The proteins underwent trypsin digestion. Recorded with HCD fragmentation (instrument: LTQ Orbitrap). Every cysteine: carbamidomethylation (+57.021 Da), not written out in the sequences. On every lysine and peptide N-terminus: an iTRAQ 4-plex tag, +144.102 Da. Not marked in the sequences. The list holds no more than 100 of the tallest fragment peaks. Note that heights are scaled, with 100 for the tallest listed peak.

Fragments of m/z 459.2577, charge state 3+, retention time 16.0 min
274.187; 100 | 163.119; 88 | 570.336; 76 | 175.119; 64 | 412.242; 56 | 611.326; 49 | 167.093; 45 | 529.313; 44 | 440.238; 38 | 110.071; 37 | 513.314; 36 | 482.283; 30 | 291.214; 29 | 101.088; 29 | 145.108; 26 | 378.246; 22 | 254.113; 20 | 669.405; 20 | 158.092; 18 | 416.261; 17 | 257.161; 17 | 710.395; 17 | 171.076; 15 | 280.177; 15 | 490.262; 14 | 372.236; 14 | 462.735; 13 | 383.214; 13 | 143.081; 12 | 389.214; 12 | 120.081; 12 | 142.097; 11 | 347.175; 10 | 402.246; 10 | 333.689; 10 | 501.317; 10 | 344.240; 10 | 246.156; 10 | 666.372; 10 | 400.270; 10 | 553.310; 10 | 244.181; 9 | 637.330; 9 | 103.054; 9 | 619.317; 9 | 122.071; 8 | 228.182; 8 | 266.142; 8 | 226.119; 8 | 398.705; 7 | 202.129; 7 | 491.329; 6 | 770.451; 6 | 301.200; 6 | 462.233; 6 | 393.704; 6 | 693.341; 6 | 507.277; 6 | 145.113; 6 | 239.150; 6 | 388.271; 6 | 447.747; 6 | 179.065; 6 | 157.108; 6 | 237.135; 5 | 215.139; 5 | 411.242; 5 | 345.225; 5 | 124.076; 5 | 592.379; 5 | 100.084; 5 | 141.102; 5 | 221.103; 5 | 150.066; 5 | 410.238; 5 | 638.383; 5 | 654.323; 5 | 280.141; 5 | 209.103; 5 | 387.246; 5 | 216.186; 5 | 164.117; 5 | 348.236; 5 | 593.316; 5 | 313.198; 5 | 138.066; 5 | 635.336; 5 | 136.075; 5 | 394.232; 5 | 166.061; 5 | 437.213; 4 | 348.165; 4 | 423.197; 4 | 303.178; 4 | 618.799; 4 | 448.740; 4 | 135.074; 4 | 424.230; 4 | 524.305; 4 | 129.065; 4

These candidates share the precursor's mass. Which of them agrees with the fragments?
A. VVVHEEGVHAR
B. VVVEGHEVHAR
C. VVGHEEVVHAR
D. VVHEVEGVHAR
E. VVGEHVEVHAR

The answer is VVGEHVEVHAR, option E.

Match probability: 99%
Identified fragments: [(110.07, "Imm-H"), (145.11, "tag ion"), (157.11, "y(1)-H2O"), (158.09, "y(1)-NH3"), (175.12, "y(1)"), (216.19, "a(1)"), (244.18, "b(1)"), (246.16, "y(2)"), (333.69, "b(5)(2+)"), (383.21, "y(3)"), (400.27, "b(3)"), (423.20, "int VGEH"), (424.23, "y(7)(2+)"), (437.21, "int EVHA"), (447.75, "b(7)(2+)"), (482.28, "y(4)"), (501.32, "a(4)"), (529.31, "b(4)"), (593.32, "y(5)-H2O"), (611.33, "y(5)"), (666.37, "b(5)"), (710.40, "y(6)")]